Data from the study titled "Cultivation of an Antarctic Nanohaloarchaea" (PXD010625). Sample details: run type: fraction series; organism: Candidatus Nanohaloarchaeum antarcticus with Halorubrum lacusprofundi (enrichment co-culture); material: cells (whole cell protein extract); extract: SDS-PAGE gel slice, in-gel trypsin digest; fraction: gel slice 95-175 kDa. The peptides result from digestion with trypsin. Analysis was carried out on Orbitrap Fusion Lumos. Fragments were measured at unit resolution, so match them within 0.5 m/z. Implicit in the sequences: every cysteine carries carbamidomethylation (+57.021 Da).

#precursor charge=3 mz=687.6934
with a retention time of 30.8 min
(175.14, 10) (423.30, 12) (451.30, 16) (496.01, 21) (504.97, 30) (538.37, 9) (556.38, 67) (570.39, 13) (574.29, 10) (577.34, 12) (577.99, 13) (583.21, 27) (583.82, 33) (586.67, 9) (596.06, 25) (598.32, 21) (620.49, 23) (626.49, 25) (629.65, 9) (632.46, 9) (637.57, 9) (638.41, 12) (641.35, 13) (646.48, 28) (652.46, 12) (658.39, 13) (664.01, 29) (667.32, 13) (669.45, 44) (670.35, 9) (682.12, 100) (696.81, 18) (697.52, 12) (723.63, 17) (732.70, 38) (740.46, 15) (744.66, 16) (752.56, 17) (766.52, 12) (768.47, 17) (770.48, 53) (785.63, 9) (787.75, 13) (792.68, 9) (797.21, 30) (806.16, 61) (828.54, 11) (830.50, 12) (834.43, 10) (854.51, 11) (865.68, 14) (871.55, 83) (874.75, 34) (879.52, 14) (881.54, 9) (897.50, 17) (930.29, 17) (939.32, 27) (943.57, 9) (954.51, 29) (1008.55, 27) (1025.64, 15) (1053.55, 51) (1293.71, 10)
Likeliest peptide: unidentified
Neutral mass: 2060.058 Da